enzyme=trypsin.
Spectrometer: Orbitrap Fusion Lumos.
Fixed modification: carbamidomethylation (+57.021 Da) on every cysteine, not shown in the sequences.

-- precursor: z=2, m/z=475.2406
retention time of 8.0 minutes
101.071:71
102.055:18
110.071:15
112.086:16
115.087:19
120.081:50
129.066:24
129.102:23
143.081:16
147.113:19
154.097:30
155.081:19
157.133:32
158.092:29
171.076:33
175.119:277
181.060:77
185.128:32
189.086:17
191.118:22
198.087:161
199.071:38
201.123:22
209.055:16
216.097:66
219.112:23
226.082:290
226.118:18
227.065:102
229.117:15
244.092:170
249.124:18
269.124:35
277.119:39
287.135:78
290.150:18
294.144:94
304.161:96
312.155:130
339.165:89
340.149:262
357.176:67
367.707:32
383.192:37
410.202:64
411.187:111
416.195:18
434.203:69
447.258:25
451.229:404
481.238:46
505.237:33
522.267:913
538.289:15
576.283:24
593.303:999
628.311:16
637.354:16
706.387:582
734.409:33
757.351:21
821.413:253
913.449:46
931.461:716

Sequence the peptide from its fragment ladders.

For the precursor at m/z 475.2406 in charge state 2+, the neutral mass is 948.467 Da.

y series, read from the C-terminus, starting from water plus a proton (19.018):
y1 175.119: +156.101 = R
y2 304.161: +129.042 = E
y3 451.229: +147.068 = F
y4 522.267: +71.038 = A
y5 593.303: +71.036 = A
y6 706.387: +113.084 = L/I
y7 821.413: +115.026 = D
Whole peptide (MH+) minus the last y ion: 128.06 = Q

From the N-terminus, the b series, with one proton (1.007) as its origin:
b2 244.092: +243.085 = a gap that fits D + Q, or E + N, or G + W (order open)
b3 357.176: +113.084 = L/I

The matched sequence, QDLAAFER, has a theoretical mass of 948.466 Da. The masses do not tell L from I, so that choice is not read from the ladders.

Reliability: secure
Marked peaks: y1 175.119 | y2 304.161 | y3 451.229 | y4 522.267 | y5 593.303 | y6 706.387 | y7 821.413 | b2 244.092 | b3 357.176 | y1-17 158.092 | y2-17 287.135 | y3-17 434.203 | y4-17 505.237 | y5-17 576.283 | b2-18 226.082 | b2-17 227.065 | b3-18 339.165 | b3-17 340.149 | b4-18 410.202 | b4-17 411.187 | b5-18 481.238 | b6-18 628.311 | b7-18 757.351 | a1 101.071 | a2 216.097 | int(AA-28) 115.087 | int(AA) 143.081 | int(LA-28) 157.133 | int(LA) 185.128 | int(AF-28) 191.118 | int(DL-28) 201.123 | int(AF) 219.112 | int(DL) 229.117 | int(FE-28) 249.124 | int(FE) 277.119 | int(AAF) 290.150 | E immonium 102.055 | R-17 immonium 112.086 | F immonium 120.081